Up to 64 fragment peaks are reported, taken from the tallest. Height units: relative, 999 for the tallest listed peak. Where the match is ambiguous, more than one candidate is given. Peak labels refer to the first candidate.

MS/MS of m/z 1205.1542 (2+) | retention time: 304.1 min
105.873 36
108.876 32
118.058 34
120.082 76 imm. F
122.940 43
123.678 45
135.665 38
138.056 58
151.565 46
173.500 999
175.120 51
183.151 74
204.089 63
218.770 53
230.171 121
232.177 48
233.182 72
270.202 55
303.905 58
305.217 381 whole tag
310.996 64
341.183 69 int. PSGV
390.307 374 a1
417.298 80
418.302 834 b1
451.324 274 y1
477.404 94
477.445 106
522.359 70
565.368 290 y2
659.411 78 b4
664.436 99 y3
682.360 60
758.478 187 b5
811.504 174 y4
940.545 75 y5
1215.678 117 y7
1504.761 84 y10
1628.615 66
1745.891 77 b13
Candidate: [TMTpro]-LPSGVFSSDFQEFVNK[TMTpro] (near certain, 99%)
Formula: C99[13C]14H171N21[15N]4O32; Error: +2.7 ppm; Bond coverage: 10 of 15; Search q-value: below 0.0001; Organism: Mus musculus; Observed mass: 2408.294 Da; Order taken from the database: P2-G4, S7-D9, F10-Q11

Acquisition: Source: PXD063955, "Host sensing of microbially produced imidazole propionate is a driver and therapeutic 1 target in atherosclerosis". The sample originates from Mus musculus. The peptides come from proteins digested with trypsin. Run on Orbitrap Fusion, fragmented with HCD.